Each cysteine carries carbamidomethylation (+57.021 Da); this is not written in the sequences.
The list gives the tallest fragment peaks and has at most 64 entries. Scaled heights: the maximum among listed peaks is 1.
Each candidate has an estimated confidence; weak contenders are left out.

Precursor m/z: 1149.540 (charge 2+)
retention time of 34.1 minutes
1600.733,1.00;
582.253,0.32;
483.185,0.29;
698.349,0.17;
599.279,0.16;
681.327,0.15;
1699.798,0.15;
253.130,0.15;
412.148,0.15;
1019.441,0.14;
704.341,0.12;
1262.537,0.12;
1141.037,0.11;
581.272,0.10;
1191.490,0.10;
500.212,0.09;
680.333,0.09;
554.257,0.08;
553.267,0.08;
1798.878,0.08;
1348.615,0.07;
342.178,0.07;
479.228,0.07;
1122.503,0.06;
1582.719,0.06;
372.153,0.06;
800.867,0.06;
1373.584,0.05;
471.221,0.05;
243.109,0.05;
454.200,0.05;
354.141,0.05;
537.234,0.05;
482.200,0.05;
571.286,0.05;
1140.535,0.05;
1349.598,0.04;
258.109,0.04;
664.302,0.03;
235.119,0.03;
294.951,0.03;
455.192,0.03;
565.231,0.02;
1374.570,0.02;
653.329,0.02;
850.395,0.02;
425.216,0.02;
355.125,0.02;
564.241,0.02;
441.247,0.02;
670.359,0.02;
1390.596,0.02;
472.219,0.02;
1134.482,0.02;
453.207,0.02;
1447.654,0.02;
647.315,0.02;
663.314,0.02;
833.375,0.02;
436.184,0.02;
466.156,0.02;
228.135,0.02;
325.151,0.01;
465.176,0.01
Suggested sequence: QENGAVVPLQAGDGEEGPAPEPH
Certainty: 99%
Mods: none
Chemical formula: C97H148N28O37
Calculated mass: 2297.0560 Da
Cleavages seen: 15 of 22
Protein: Proline-rich transmembrane protein 2 (PRRT2, Q7Z6L0)
Residues: 179-201
Species: Homo sapiens
Order taken from the database: Q1-E2, G4-A5, P8-L9, G14-E15, P18-A19, P20-E21, P22-H23
Labelled peaks:
y2	253.130
y4	479.228
y6	647.315
y7	704.341
y8	833.375
y10	1019.441
y11	1134.482
y12	1191.490
y13	1262.537
y14	1390.596
y16	1600.733
y16(2+)	800.867
y17	1699.798
y17(2+)	850.395
y18	1798.878
b2	258.109
b3	372.153
b5	500.212
b6	599.279
b7	698.349
y2-18	235.119
y14-17	1373.584
y16-18	1582.719
b3-18	354.141
b3-17	355.125
b4-17	412.148
b5-18	482.200
b5-17	483.185
b6-18	581.272
b6-17	582.253
b7-18	680.333
b7-17	681.327
a5	472.219
a6	571.286
a7	670.359
p-18(2+)	1140.535
p-17(2+)	1141.037
internal-GAV	228.135
internal-NGA	243.109
internal-NGAV	342.178

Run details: Species of origin: Homo sapiens. The spectra were recorded with HCD fragmentation.